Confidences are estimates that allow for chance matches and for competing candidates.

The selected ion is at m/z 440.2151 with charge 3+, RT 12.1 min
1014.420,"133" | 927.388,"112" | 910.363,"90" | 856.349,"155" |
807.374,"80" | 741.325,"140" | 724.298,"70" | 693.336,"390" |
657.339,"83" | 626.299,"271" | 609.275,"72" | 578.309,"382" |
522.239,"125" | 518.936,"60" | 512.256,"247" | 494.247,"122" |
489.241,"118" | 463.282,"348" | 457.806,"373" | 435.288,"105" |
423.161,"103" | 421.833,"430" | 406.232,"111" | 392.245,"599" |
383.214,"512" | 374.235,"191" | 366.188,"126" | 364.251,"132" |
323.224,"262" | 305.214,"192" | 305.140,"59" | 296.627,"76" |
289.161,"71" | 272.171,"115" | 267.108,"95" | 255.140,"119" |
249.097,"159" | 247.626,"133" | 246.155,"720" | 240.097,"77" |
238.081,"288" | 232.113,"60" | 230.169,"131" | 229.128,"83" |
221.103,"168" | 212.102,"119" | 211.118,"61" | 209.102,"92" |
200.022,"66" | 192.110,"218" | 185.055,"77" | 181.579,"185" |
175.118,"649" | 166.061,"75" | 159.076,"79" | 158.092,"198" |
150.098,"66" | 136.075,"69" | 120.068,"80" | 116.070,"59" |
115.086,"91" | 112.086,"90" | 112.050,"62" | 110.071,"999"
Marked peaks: immonium H 110.07; immonium R-NH3 112.09; y1-NH3 158.09; y1 175.12; y3 2+ 192.11; internal HA 209.10; y2-NH3 229.13; y2 246.16; y4-H2O 2+ 247.63; internal EH-H2O 249.10; internal EH 267.11; y5-NH3 2+ 305.14; intact tag 305.21; a1 364.25; y3-NH3 366.19; y3 383.21; b1 392.25; a2 435.29; b2 463.28; y4-H2O 494.25; y4 512.26; b3 578.31; y5-NH3 609.28; y5 626.30; b4 693.34; y6-NH3 724.30; y6 741.33; b5 807.37; y7 856.35; y8-NH3 910.36; y8 927.39
Assignment: [TMTpro]-SADDNEHAR
P(correct): 0.99
Calculated monoisotopic mass: 1317.6234 Da
Error: +0.1 ppm
Share of listed intensity explained: 65%
Bond coverage: 8 of 8
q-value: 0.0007
Precursor neutral mass: 1317.623 Da
Specificity: one end was not made by the enzyme
Order not shown by the fragments: none

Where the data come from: The sample analysed here came from Mus musculus. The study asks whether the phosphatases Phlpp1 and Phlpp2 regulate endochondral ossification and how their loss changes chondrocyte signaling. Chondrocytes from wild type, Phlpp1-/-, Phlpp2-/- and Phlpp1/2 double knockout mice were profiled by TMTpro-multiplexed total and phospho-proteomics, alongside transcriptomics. Recorded for this sample: material: chondrocytes; extract: total protein (unenriched); fraction: 03. The digest was prepared with trypsin. These spectra were measured on Orbitrap Fusion Lumos.